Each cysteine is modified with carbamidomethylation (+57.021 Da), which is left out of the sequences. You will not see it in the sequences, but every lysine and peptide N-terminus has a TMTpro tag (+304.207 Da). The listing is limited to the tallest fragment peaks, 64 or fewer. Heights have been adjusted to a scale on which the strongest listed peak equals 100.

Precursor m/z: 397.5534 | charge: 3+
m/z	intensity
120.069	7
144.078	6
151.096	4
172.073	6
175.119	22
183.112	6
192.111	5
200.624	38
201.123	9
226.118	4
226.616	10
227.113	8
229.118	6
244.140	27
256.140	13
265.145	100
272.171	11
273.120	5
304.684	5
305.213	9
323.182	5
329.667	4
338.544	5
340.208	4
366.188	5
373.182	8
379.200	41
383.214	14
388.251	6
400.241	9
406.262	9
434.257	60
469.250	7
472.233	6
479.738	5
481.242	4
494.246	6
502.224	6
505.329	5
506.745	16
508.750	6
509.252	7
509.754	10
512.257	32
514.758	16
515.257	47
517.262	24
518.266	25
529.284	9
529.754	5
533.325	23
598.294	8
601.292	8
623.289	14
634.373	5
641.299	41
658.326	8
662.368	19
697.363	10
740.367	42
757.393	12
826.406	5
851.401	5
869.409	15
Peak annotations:
- 175.119: y1
- 244.140: y2
- 400.241: y3
- 200.624: y3²⁺
- 529.284: y4
- 265.145: y4²⁺
- 658.326: y5
- 329.667: y5²⁺
- 757.393: y6
- 379.200: y6²⁺
- 434.257: b1
- 533.325: b2
- 662.368: b3
- 227.113: y2-NH3
- 383.214: y3-NH3
- 192.111: y3-NH3²⁺
- 512.257: y4-NH3
- 256.140: y4-H2O²⁺
- 641.299: y5-NH3
- 740.367: y6-NH3
- 406.262: a1
- 505.329: a2
- 634.373: a3
- 201.123: VE-CO internal
- 229.118: VE internal
- 305.213: tag ion
Interpretation: EVEERS(-18.01)R 90%
Formula: C43[13C]7H84N14[15N]2O17
Error: +0.7 ppm
Intensity explained: 62%
Cleavages seen: 6 of 6
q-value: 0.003
Observed mass: 1189.638 Da

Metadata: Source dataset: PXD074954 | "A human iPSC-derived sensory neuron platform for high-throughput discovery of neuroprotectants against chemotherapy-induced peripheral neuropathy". Taxon: Homo sapiens. Conditions of this sample: run type: fraction series; extract: Fe-NTA phosphopeptide enrichment; fraction: 17. Enzymatic digestion was performed using trypsin. Note that the data were acquired on Orbitrap Ascend with HCD fragmentation.